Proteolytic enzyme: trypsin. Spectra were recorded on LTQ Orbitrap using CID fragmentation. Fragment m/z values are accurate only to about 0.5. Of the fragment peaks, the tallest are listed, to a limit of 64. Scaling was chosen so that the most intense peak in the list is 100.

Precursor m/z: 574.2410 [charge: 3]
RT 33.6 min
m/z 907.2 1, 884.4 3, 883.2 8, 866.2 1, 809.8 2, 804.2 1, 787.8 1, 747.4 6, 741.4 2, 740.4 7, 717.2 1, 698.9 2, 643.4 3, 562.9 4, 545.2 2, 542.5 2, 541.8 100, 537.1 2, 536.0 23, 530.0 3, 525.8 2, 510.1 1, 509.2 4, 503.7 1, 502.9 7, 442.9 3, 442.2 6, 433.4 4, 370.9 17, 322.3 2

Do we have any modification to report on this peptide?
Yes: phosphorylation on S6 and phosphorylation on S8.

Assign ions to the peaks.
370.9: y6++, 442.2: b8-H3PO4++, 502.9: y8++, 541.8: prec-H3PO4+++, 643.4: y5, 740.4: y6, 741.4: y6 13C, 747.4: y12++, 883.2: b8-H3PO4, 884.4: b8-H3PO4 13C

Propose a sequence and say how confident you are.
LNGQHS(+79.97)PS(+79.97)PPEIER, 99%

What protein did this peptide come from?
Probable RNA-binding protein 46 (Rbm46, P86049), residues 354 to 367.

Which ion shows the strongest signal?
m/z 541.8 is identified as prec-H3PO4+++, representing the whole peptide after loss of phosphoric acid.

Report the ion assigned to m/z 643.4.
The peak at m/z 643.4 belongs to y5, i.e. the last 5 residues (PEIER), charge 1+.

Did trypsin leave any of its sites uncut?
There are none.